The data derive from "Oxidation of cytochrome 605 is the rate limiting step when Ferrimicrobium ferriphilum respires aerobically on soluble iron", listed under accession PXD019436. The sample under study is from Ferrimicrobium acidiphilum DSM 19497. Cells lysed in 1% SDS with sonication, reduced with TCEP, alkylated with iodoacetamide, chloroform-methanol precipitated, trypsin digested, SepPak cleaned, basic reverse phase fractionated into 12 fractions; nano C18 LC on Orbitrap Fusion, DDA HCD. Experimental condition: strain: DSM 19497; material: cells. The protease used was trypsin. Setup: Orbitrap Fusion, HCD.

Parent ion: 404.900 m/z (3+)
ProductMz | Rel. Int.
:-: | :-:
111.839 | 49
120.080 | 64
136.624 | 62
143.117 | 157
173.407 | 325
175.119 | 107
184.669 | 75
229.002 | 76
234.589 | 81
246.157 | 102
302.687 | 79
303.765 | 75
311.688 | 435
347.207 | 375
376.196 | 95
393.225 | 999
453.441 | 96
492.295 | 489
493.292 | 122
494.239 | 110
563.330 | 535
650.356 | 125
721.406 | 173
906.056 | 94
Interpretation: VKHDGIAVFAR [confident, 99%]
Molecular formula: C55H89N17O14; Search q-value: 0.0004; Protein's organism: Ferrimicrobium acidiphilum; Specificity: one end was not made by the enzyme; Residues whose order the peaks leave open: V1-I6
Explained peaks: 393.225 -> y3; 563.330 -> y5; 492.295 -> y4; 721.406 -> b7; 650.356 -> b6; 175.119 -> y1; 246.157 -> y2; 376.196 -> y3-NH3; 120.080 -> imm(F)